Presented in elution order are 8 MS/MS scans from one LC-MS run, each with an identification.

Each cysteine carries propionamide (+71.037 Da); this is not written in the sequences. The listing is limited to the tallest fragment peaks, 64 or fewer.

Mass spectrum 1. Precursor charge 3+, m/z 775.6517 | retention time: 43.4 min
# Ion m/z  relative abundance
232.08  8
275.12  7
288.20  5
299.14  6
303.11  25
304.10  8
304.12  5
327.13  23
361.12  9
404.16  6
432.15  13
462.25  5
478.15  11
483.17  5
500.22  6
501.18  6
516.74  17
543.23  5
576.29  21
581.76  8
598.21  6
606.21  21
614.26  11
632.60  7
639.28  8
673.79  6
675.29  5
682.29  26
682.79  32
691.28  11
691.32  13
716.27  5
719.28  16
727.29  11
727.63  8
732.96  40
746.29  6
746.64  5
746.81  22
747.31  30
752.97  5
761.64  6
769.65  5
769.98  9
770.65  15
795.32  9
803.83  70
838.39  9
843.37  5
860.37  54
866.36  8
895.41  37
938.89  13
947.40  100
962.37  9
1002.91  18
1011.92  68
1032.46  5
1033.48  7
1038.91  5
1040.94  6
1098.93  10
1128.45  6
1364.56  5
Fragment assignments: 232.08 is internal GC, 275.12 is a3, 288.20 is y2, 303.11 is b3, 361.12 is internal GCE, 404.16 is a4, 432.15 is b4, 462.25 is y3, 516.74 is y8^2+, 576.29 is y4, 606.21 is b5, 682.29 is y11^2+, 682.79 is y11^2+ 13C, 691.32 is y5, 719.28 is b6, 732.96 is y17^3+, 746.81 is y12^2+, 747.31 is y12^2+ 13C, 769.65 is precursor-H2O^3+, 769.98 is precursor-NH3^3+, 795.32 is y13-NH3^2+, 803.83 is y13^2+, 838.39 is y6, 860.37 is y14^2+, 895.41 is y7, 938.89 is y15-NH3^2+, 947.40 is y15^2+, 962.37 is b8, 1002.91 is y16-H2O^2+, 1011.92 is y16^2+, 1032.46 is y8, 1098.93 is y17^2+
Hits: {"AGCECLNESDEHGFDNCLR": "99%"}
Chemical formula: C92H141N29O36S3
Theoretical neutral mass: 2323.9256 Da
Backbone bonds with an ion: 14 of 18
Residues the ladder does not order: A1-G2, S9-E11, L18-R19

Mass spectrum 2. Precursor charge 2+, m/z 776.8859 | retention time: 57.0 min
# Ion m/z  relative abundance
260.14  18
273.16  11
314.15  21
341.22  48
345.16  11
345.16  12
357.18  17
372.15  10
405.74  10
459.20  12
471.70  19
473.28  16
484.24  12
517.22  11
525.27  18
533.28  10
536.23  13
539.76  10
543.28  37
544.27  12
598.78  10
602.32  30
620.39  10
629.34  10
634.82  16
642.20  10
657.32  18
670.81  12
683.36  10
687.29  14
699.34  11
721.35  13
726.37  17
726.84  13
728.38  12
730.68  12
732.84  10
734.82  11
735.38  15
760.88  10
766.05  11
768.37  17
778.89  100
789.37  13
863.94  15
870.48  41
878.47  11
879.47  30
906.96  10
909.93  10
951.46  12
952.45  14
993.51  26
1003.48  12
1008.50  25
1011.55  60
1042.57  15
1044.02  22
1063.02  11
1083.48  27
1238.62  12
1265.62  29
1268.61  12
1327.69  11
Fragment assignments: 260.14 is a2, 345.16 is b3, 473.28 is y4, 602.32 is y5, 768.37 is precursor-NH3^2+, 878.47 is y7, 993.51 is y8, 1265.62 is y11
Hits: {"CLGSQDYLELANR": "90%"}
Chemical formula: C65H105N19O23S
Theoretical neutral mass: 1551.7351 Da
Backbone bonds with an ion: 6 of 12
Residues the ladder does not order: C1-L2, S4-Q5, Y7-L8, L10-R13

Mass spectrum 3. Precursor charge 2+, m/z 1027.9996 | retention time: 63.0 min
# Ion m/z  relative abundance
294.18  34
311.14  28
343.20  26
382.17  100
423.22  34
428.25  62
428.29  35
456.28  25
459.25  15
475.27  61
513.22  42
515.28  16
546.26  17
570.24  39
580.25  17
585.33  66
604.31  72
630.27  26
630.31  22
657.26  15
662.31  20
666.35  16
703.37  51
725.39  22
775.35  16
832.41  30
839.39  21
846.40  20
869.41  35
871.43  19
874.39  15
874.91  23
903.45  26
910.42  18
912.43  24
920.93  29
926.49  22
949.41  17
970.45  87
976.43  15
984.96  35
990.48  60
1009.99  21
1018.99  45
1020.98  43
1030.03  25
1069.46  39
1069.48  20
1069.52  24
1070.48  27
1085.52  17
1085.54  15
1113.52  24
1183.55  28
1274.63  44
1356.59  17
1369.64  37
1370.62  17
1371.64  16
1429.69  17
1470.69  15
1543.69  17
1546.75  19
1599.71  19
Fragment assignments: 294.18 is y2, 343.20 is b3, 423.22 is y3, 428.29 is a4, 456.28 is b4, 585.33 is b5, 725.39 is b7-H2O, 869.41 is y7, 912.43 is y16-NH3^2+, 920.93 is y16^2+, 970.45 is y8, 1018.99 is precursor-H2O^2+, 1069.52 is y9, 1085.54 is b10, 1183.55 is y10, 1369.64 is y12, 1470.69 is y13, 1599.71 is y14
Hits: {"LTQIETGENVTGM(ox)ELEFK": "99%"}
Chemical formula: C88H143N21O33S
Theoretical neutral mass: 2053.9878 Da
Backbone bonds with an ion: 11 of 17
Residues the ladder does not order: L1-T2, G7-E8, G12-L15, F17-K18

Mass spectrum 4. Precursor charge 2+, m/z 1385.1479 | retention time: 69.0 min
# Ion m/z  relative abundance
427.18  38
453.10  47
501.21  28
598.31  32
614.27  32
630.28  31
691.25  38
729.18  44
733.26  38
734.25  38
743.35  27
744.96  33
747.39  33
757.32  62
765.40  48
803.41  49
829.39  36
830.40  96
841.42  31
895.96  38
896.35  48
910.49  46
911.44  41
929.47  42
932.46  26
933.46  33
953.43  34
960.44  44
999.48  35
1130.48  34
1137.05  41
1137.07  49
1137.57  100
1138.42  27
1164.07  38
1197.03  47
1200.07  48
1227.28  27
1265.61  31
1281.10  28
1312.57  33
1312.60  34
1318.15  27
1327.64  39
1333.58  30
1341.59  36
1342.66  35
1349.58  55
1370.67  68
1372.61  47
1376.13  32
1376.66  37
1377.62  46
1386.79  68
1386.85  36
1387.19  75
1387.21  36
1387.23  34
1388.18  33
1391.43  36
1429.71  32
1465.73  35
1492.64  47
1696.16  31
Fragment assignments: 501.21 is b4, 803.41 is y7, 829.39 is b7, 911.44 is b8-NH3, 932.46 is y8, 999.48 is b9, 1197.03 is b21^2+, 1342.66 is b12, 1376.13 is precursor-H2O^2+, 1429.71 is b13
Hits: {"AYHEQLSVAEITSSCFEPNSQMVK": "90%"}
Chemical formula: C119H185N31O41S2
Theoretical neutral mass: 2768.2786 Da
Backbone bonds with an ion: 8 of 23
Residues the ladder does not order: A1-E4, Q5-S7, V8-A9, E10-T12, S14-F16, P18-Q21, M22-K24

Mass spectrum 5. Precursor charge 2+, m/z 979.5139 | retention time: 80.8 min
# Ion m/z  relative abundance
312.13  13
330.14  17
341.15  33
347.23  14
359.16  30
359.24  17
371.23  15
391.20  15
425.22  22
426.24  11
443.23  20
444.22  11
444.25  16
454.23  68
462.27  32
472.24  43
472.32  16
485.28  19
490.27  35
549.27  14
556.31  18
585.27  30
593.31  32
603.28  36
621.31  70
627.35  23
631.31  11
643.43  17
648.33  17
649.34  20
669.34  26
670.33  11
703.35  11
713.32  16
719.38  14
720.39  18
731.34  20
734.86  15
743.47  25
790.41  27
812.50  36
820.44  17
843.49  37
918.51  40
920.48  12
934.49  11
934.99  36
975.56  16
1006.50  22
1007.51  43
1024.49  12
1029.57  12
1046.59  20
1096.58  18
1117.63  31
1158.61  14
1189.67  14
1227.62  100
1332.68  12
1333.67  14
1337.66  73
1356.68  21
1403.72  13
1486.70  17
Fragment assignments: 312.13 is b3-H2O, 330.14 is b3, 347.23 is y3, 425.22 is b4-H2O, 443.23 is b4, 556.31 is b5, 627.35 is b6, 1227.62 is y10-NH3
Hits: {"NQSLLASSEWPELRLSK": "90%"}
Chemical formula: C86H140N24O28
Theoretical neutral mass: 1957.0269 Da
Backbone bonds with an ion: 5 of 16
Residues the ladder does not order: N1-S3, S7-R14, L15-K17

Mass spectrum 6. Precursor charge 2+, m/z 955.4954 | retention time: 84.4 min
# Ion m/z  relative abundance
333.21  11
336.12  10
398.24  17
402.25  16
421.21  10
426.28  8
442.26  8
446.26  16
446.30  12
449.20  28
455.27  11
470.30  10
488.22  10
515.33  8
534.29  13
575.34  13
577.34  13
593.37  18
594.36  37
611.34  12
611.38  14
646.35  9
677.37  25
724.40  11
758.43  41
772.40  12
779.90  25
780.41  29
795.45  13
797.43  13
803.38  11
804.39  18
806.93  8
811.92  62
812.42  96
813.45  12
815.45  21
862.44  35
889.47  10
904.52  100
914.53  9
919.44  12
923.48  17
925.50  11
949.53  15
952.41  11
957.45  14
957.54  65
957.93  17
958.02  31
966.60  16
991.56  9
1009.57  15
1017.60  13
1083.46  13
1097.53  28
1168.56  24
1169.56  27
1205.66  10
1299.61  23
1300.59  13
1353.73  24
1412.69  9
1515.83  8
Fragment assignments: 333.21 is y3, 446.30 is y4, 455.27 is internal PLLM, 575.34 is y5, 593.37 is b6-H2O, 611.38 is b6, 724.40 is b7-H2O, 795.45 is b8-H2O, 811.92 is y14^2+, 812.42 is y14^2+ 13C, 813.45 is b8, 862.44 is y15^2+, 923.48 is y8, 1097.53 is y9, 1168.56 is y10, 1169.56 is y10 13C, 1299.61 is y11, 1412.69 is y12
Hits: {"SVTPLLMACNAYELSVK": "99%"}
Chemical formula: C84H140N20O26S2
Theoretical neutral mass: 1908.9689 Da
Backbone bonds with an ion: 10 of 16
Residues the ladder does not order: S1-V2, P4-L5, N10-Y12, S15-K17

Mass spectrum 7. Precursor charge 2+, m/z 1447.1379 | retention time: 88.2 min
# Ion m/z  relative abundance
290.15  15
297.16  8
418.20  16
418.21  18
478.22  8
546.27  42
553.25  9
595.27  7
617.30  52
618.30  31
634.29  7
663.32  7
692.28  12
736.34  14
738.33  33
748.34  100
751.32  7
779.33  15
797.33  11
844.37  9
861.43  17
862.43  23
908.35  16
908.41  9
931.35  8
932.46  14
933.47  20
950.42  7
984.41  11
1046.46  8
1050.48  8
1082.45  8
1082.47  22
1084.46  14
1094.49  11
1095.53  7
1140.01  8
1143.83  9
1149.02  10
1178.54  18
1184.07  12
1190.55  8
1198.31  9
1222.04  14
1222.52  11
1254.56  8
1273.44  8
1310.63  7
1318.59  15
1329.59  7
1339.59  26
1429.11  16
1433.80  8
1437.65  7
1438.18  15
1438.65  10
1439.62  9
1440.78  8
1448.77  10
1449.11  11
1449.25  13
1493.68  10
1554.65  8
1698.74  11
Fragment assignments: 290.15 is y2, 418.21 is y3, 546.27 is y4, 595.27 is b6, 617.30 is y5, 748.34 is y6, 779.33 is b8-H2O, 797.33 is b8, 861.43 is y7, 932.46 is y8, 1082.47 is b11, 1222.04 is y22^2+, 1318.59 is y24-NH3^2+, 1339.59 is y11
Hits: {"(pyro)-QEPLGSDSEGVNCLAYDEAIMAQQDR": "90%"}
Chemical formula: C119H185N33O47S2
Theoretical neutral mass: 2892.2542 Da
Backbone bonds with an ion: 12 of 25
Residues the ladder does not order: Q1-L4, G5-S6, D7-S8, E9-V11, N12-A15, Y16-E18, D25-R26

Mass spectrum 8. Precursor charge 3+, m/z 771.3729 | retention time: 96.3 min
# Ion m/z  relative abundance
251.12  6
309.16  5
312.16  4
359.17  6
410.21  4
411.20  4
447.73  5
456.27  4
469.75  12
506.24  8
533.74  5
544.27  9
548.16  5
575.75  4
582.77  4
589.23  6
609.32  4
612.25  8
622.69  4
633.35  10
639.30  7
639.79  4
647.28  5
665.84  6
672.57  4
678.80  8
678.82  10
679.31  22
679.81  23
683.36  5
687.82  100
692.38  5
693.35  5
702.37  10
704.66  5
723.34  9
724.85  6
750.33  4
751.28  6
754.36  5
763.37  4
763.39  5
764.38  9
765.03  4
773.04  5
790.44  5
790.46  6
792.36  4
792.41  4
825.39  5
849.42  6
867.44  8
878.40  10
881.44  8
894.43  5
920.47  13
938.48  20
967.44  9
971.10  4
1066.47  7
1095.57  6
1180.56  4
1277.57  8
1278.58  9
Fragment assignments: 251.12 is a2, 359.17 is internal MVQ, 506.24 is b4, 533.74 is y9^2+, 639.30 is y11^2+, 678.82 is y12-H2O^2+, 679.31 is y12-NH3^2+, 679.81 is y12-NH3^2+ 13C, 687.82 is y12^2+, 702.37 is b6-H2O, 723.34 is y13^2+, 763.37 is y6, 849.42 is b7-H2O, 867.44 is b7, 878.40 is y7, 920.47 is b8-H2O, 938.48 is b8, 1066.47 is y9, 1277.57 is y11, 1278.58 is y11 13C
Hits: {"FMVQTIFAPPNTSDMEAVWK": "90%"}
Chemical formula: C106H158N24O30S2
Theoretical neutral mass: 2311.1017 Da
Backbone bonds with an ion: 7 of 19
Residues the ladder does not order: F1-Q4, T5-F7, P10-N11, T12-S13, M15-K20

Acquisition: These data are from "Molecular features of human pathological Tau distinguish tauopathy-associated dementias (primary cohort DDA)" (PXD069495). Organism(s): Homo sapiens. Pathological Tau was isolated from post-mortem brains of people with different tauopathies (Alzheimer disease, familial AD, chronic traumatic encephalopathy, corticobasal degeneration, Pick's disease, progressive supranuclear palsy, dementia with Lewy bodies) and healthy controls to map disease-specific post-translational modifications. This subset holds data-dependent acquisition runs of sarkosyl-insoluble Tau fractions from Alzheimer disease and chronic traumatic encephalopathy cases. Sample conditions: material: cerebral cortex; clinical group: chronic traumatic encephalopathy; extract: sarkosyl-insoluble fraction. The peptides result from digestion with trypsin. Instrument | timsTOF Pro.